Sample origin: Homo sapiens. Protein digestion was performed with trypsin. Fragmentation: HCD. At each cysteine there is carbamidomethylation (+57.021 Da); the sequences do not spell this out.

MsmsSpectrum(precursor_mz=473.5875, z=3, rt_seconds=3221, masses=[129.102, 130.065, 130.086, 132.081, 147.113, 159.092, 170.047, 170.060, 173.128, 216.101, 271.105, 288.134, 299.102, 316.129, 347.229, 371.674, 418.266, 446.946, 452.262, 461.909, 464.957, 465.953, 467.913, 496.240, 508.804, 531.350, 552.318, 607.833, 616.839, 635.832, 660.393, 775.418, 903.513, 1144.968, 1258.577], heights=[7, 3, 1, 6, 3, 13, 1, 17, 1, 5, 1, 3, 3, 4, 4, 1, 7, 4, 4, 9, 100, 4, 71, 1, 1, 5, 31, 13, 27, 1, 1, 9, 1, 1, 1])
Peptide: WESLKDELASLK
Probability: 99%
Bonds covered: 10 of 11
Protein match: Liprin-beta-1 (PPFIBP1, Q86W92)
Location: 259-270
Taxon: Homo sapiens
Order not shown by the fragments: S10-L11
Peaks accounted for:
- 467.913: precursor-NH3³⁺
- 552.318: y10²⁺
- 616.839: y11²⁺
- 159.092: immonium W
- 607.833: y11-H2O²⁺
- 775.418: y7
- 418.266: y4
- 129.102: y1-H2O
- 531.350: y5
- 316.129: b2
- 452.262: y8²⁺
- 347.229: y3
- 288.134: a2
- 147.113: y1
- 508.804: y9²⁺
- 130.086: y1-NH3
- 371.674: b6-NH3²⁺
- 660.393: y6
- 903.513: y8